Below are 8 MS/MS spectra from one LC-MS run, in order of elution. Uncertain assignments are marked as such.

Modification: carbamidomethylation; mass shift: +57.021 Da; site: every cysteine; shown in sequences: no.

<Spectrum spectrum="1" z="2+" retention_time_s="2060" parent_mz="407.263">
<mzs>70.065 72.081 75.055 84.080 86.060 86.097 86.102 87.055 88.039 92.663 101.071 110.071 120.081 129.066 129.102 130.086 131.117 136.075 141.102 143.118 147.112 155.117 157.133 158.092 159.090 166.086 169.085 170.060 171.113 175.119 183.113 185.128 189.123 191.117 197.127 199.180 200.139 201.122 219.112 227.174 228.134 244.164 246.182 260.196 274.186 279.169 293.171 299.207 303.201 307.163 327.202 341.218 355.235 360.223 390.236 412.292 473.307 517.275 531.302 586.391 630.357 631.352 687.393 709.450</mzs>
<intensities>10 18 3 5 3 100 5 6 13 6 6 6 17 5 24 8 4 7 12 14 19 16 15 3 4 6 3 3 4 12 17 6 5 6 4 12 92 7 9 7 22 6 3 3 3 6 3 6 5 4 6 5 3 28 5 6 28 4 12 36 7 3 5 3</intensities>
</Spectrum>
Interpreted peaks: 147.112 (y1), 246.182 (y2), 303.201 (y3), 360.223 (y4), 473.307 (y5), 586.391 (y6), 228.134 (b2), 341.218 (b3), 129.102 (y1-H2O), 130.086 (y1-NH3), 87.055 (a1), 200.139 (a2), 143.118 (int(LG-CO)), 171.113 (int(LG)), 199.180 (int(II-CO)), 227.174 (int(II)), 327.202 (int(LGGV)), 72.081 (imm V), 84.080 (imm K-NH3), 86.097 (imm L/I)
Rank 1: NIILGGVK
P(correct): 99%
Mods: none
Calculated monoisotopic mass: 812.5120 Da
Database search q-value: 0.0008
Observed mass: 812.511 Da
Residues whose order the peaks leave open: N1-I2

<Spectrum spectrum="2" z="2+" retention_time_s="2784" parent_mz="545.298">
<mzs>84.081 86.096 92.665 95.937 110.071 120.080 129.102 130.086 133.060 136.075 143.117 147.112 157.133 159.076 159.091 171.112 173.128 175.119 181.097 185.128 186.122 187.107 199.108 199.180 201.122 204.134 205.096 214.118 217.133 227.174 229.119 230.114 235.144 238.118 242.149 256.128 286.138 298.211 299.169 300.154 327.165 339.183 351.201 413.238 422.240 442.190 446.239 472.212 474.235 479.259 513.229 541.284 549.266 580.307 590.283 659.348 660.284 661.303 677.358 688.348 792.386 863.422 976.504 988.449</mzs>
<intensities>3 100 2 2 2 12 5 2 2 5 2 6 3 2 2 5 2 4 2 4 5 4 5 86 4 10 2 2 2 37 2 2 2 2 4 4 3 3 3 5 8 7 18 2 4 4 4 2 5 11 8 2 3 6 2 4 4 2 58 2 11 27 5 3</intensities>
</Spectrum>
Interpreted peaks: 147.112 (y1), 204.134 (y2), 351.201 (y3), 422.240 (y4), 479.259 (y5), 580.307 (y6), 677.358 (y7), 339.183 (y7^2), 792.386 (y8), 863.422 (y9), 976.504 (y10), 227.174 (b2), 298.211 (b3), 413.238 (b4), 129.102 (y1-H2O), 130.086 (y1-NH3), 186.122 (y2-H2O), 187.107 (y2-NH3), 659.348 (y7-H2O), 199.180 (a2), 157.133 (int(LA-CO)), 159.076 (int(TG)), 171.112 (int(PT-CO)), 181.097 (int(PT-H2O)), 185.128 (int(LA)), 199.108 (int(PT)), 205.096 (int(FG)), 230.114 (int(TGA)), 238.118 (int(PTG-H2O)), 256.128 (int(PTG)), 300.154 (int(LAD)), 327.165 (int(PTGA)), 474.235 (int(PTGAF)), 84.081 (imm K-NH3), 86.096 (imm L/I), 120.080 (imm F)
Rank 1: LLADPTGAFGK
P(correct): 99%
Mods: none
Calculated monoisotopic mass: 1088.5866 Da
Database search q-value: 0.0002
Observed mass: 1088.581 Da
Residues whose order the peaks leave open: none

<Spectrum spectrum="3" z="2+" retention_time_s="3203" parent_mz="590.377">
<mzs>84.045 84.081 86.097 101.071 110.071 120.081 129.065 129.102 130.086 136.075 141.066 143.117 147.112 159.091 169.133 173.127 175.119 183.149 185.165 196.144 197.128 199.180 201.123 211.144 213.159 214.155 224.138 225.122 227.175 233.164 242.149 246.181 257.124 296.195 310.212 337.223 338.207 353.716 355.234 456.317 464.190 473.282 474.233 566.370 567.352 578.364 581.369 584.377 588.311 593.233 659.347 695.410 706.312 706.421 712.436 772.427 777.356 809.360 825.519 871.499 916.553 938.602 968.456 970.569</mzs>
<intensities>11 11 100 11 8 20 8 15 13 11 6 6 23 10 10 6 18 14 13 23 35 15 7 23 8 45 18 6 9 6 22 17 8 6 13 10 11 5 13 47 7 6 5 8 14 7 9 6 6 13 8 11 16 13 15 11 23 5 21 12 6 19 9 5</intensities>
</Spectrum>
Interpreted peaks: 147.112 (y1), 246.181 (y2), 938.602 (y9), 242.149 (b2), 129.102 (y1-H2O), 130.086 (y1-NH3), 224.138 (b2-H2O), 225.122 (b2-NH3), 916.553 (b9-H2O), 101.071 (a1), 214.155 (a2), 581.369 (precursor-H2O^2), 84.045 (imm Q-NH3), 84.081 (imm K-NH3), 86.097 (imm L/I)
Rank 1: QLPQAIIIGVK
P(correct): 90%
Mods: none
Calculated monoisotopic mass: 1178.7387 Da
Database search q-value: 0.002
Observed mass: 1178.739 Da
Residues whose order the peaks leave open: Q1-L2, P3-G9

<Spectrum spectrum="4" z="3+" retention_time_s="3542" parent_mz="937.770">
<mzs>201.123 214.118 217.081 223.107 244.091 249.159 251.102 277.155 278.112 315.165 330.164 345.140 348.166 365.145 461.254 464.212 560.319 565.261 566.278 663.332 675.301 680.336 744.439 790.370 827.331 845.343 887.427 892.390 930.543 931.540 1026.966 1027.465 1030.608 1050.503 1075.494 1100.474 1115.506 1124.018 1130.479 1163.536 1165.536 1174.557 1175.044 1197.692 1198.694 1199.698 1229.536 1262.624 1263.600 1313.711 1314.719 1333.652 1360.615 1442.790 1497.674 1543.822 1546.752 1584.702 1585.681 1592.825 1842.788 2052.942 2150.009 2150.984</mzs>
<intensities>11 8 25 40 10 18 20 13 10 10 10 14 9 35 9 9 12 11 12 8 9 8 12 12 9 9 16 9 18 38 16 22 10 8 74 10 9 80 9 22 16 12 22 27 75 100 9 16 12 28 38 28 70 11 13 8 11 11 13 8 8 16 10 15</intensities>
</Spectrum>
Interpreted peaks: 680.336 (y5), 1360.615 (y10), 1497.674 (y11), 1584.702 (y12), 1842.788 (y14), 2052.942 (y16), 1026.966 (y16^2), 1075.494 (y17^2), 1124.018 (y18^2), 251.102 (b2), 365.145 (b3), 464.212 (b4), 565.261 (b5), 1115.506 (y18-NH3^2), 1165.536 (y19-H2O^2), 223.107 (a2), 315.165 (int(NVT)), 566.278 (int(PPIEE)), 663.332 (int(PPPIEE)), 1027.465 (y16^2+i)
Rank 1: SYNVTPPPIEESHPYYQEIYNDR
P(correct): 99%
Mods: none
Calculated monoisotopic mass: 2810.2824 Da
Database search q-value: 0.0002
Observed mass: 2810.288 Da
Residues whose order the peaks leave open: S1-Y2, P8-I9, P14-E18, I19-R23

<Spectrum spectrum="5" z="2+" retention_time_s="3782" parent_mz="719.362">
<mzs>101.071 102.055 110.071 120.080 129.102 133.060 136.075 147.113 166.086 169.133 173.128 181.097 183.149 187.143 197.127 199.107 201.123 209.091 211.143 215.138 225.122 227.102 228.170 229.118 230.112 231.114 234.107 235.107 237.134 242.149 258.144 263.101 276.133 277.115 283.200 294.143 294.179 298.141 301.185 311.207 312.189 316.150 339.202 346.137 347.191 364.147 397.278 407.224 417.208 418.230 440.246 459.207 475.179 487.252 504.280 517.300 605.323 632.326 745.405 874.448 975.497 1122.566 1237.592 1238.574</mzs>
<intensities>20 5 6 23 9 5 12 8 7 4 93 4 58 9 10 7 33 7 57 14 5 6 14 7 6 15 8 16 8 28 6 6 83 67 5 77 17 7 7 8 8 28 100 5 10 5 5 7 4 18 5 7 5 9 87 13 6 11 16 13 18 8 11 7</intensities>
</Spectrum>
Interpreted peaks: 147.113 (y1), 347.191 (y3), 418.230 (y4), 517.300 (y5), 632.326 (y6), 745.405 (y7), 874.448 (y8), 975.497 (y9), 1122.566 (y10), 1237.592 (y11), 201.123 (b2), 316.150 (b3), 129.102 (y1-H2O), 258.144 (y2-H2O), 298.141 (b3-H2O), 173.128 (a2), 242.149 (int(VAA)), 346.137 (int(DFT-H2O)), 364.147 (int(DFT)), 459.207 (int(TELD)), 102.055 (imm E), 120.080 (imm F)
Rank 1: SLDFTELDVAAEK
P(correct): 99%
Mods: none
Calculated monoisotopic mass: 1436.7035 Da
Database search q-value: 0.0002
Observed mass: 1436.709 Da
Residues whose order the peaks leave open: S1-L2, A11-E12

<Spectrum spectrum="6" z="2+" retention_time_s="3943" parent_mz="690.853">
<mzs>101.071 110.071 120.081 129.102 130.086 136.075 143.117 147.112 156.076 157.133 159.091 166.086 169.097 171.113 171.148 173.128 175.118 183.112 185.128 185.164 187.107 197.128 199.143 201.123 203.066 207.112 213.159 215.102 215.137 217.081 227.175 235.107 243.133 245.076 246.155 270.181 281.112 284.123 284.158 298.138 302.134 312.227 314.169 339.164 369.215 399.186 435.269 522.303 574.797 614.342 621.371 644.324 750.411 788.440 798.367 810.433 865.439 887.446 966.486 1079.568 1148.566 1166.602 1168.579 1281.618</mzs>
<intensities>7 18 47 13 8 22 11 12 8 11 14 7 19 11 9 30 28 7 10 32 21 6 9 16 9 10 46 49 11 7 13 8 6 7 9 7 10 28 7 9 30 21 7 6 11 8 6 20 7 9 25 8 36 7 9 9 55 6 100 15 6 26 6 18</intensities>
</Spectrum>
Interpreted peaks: 175.118 (y1), 435.269 (y3), 522.303 (y4), 621.371 (y5), 750.411 (y6), 865.439 (y7), 966.486 (y8), 1079.568 (y9), 1166.602 (y10), 1281.618 (y11), 215.102 (b2), 302.134 (b3), 574.797 (y10-H2O^2), 284.123 (b3-H2O), 187.107 (a2), 173.128 (int(SL-CO)), 183.112 (int(SL-H2O)), 197.128 (int(LT-H2O)), 201.123 (int(SL)), 203.066 (int(DS)), 207.112 (int(SF-CO)), 215.137 (int(LT)), 217.081 (int(TD)), 235.107 (int(SF)), 245.076 (int(DE)), 120.081 (imm F)
Rank 1: VDSLTDEVSFLR
P(correct): 99%
Mods: none
Calculated monoisotopic mass: 1379.6933 Da
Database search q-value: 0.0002
Observed mass: 1379.691 Da
Residues whose order the peaks leave open: F10-L11

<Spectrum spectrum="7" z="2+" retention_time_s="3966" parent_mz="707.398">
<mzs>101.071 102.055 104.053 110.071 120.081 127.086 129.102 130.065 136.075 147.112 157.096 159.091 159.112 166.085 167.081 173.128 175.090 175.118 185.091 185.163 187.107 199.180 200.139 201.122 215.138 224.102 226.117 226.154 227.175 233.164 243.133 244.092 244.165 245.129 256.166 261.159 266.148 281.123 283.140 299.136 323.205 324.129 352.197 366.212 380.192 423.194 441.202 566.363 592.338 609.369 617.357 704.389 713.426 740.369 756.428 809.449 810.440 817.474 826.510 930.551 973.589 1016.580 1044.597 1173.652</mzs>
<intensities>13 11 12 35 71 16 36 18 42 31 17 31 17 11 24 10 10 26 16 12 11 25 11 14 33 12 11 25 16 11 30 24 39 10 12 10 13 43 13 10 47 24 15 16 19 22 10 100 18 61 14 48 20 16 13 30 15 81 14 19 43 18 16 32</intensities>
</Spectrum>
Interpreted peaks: no assignments
Rank 1: no confident match
Observed mass: 1412.781 Da

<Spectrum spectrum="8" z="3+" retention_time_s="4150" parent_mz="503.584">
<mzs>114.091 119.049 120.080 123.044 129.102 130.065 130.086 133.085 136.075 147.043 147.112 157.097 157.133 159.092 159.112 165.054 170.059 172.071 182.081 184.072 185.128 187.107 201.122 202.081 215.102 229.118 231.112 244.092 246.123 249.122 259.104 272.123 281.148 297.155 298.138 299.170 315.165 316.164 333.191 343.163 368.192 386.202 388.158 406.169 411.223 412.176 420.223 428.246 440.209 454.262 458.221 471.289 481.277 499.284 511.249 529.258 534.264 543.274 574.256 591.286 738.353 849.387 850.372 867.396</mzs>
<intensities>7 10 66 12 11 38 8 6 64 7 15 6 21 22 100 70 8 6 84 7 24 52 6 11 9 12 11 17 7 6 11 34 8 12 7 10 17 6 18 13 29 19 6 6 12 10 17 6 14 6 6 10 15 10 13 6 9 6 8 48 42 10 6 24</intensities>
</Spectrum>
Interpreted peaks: 147.112 (y1), 333.191 (y2), 420.223 (y3), 534.264 (y4), 591.286 (y5), 738.353 (y6), 867.396 (y7), 187.107 (b2), 458.221 (b5), 529.258 (b6), 129.102 (y1-H2O), 130.086 (y1-NH3), 316.164 (y2-NH3), 574.256 (y5-NH3), 849.387 (y7-H2O), 850.372 (y7-NH3), 440.209 (b5-H2O), 511.249 (b6-H2O), 159.112 (a2), 157.097 (int(VG)), 157.133 (int(AL-CO)), 172.071 (int(GN)), 184.072 (int(NS-H2O)), 185.128 (int(AL)), 202.081 (int(NS)), 244.092 (int(GDA)), 259.104 (int(GNS)), 272.123 (int(VGD)), 388.158 (int(NSW)), 406.169 (int(FGNS)), 120.080 (imm F), 159.092 (imm W)
Rank 1: SVVGDALEFGNSWK
P(correct): 99%
Mods: none
Calculated monoisotopic mass: 1507.7307 Da
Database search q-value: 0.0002
Observed mass: 1507.730 Da
Residues whose order the peaks leave open: S1-V2, V3-D5

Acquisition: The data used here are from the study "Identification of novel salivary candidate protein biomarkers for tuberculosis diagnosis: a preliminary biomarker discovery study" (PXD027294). Origin (species): Homo sapiens. Salivary proteins methanol/chloroform precipitated, FASP trypsin digestion, C18 desalting; nanoLC C18 (60 min 6-40% acetonitrile gradient) on Q Exactive Orbitrap, top-10 data-dependent acquisition, positive mode. Sample details: material: saliva. enzyme=trypsin. Which instrument and fragmentation? Q Exactive and HCD.